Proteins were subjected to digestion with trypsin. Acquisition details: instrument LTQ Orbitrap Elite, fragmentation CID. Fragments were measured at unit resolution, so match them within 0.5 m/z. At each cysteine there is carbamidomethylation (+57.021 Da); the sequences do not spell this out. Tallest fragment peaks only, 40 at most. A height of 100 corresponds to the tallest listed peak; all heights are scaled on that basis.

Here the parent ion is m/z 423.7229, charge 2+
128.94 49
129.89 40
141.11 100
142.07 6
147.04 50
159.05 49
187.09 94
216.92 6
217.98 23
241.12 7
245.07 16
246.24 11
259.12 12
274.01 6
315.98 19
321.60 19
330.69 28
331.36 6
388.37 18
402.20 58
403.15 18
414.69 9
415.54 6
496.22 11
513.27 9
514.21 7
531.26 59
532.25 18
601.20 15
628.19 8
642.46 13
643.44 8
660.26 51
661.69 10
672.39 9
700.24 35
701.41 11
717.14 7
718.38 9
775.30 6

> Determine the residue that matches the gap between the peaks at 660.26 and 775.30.
The two peaks differ by 115.04; this matches aspartate (D), residue mass 115.03.

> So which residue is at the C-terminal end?
Lysine (K).

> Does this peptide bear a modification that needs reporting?
No, none to report.

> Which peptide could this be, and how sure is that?
ADEERVK
Confidence: secure, 99%

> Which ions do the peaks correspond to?
187.09 b2, 531.26 y4, 402.20 y3, 660.26 y5, 147.04 y1, 128.94 y1-H2O, 159.05 a2, 700.24 b6, 330.69 y5++, 315.98 b3, 321.60 y5-H2O++, 388.37 y6++, 403.15 y3 13C, 532.25 y4 13C, 601.20 b5, 701.41 b6 13C, 414.69 precursor-H2O++, 513.27 y4-H2O, 775.30 y6